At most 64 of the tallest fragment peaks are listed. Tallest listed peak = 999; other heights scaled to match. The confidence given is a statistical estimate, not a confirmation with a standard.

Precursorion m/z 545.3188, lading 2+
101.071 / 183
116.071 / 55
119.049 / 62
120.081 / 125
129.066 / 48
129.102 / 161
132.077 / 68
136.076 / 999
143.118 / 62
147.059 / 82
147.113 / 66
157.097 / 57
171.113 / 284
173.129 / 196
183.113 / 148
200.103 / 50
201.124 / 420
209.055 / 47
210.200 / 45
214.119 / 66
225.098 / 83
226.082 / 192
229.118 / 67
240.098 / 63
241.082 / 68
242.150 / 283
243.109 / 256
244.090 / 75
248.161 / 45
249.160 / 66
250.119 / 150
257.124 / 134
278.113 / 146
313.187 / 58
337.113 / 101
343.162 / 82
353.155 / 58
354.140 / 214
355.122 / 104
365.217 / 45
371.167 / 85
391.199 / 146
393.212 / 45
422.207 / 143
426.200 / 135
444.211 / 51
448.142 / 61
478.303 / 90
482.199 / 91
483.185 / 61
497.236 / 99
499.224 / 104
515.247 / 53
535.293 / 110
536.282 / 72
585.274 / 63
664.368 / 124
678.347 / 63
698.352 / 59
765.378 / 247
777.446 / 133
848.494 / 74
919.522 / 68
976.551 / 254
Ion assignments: no assignments
Sequence: unknown
Observed mass: 1088.623 Da

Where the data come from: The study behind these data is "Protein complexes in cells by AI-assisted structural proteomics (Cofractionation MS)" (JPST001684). Source species: Bacillus subtilis subsp. subtilis str. 168. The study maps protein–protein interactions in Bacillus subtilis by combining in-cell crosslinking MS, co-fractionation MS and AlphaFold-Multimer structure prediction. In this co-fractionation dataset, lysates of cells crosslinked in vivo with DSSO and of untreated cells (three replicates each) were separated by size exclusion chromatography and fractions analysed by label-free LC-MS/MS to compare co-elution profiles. The peptides come from proteins digested with trypsin. The instrument used was Q Exactive.